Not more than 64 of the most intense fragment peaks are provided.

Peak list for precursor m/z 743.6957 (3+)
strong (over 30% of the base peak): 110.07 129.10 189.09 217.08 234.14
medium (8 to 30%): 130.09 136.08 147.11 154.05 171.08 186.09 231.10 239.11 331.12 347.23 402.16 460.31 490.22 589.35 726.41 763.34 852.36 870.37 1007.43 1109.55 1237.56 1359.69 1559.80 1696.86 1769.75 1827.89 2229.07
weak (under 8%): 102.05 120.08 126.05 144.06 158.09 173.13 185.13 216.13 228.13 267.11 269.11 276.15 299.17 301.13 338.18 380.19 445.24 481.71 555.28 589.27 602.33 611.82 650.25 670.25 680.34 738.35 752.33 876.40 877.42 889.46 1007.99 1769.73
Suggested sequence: SENAMHTVHLGYYHELLSK (0.99)
Modified residues: none; Elemental formula: C99H149N27O30S; Monoisotopic mass: 2228.0684 Da; Error: -1.4 ppm; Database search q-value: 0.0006; Measured neutral mass: 2228.065 Da; Stretches of unproven order: S1-E2, T7-V8
Fragment assignments:
110.07,H immonium
189.09,a2
129.10,y1-H2O
217.08,b2
234.14,y2
147.11,y1
1007.43,b9
136.08,Y immonium
130.09,y1-NH3
331.12,b3
1769.75,b15
402.16,b4
1109.55,y9
726.41,y6
1696.86,y14
347.23,y3
2229.07,precursor
460.31,y4
239.11,int. HT
1827.89,y15
1359.69,y11
186.09,int. NA
870.37,b8
1559.80,y13
852.36,b8-H2O
589.35,y5
680.34,y11^2+
216.13,y2-H2O
158.09,int. NA-CO
889.46,y7
589.27,b11^2+
611.82,y10^2+
269.11,int. MH
555.28,y9^2+
338.18,int. HTV
267.11,int. HE
102.05,E immonium
445.24,y7^2+
670.25,b6
380.19,int. HEL
301.13,int. YH
752.33,b13^2+

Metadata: Digested with trypsin. Note that the instrument was Q Exactive. The software merged each recognised isotope cluster into one peak at charge 1.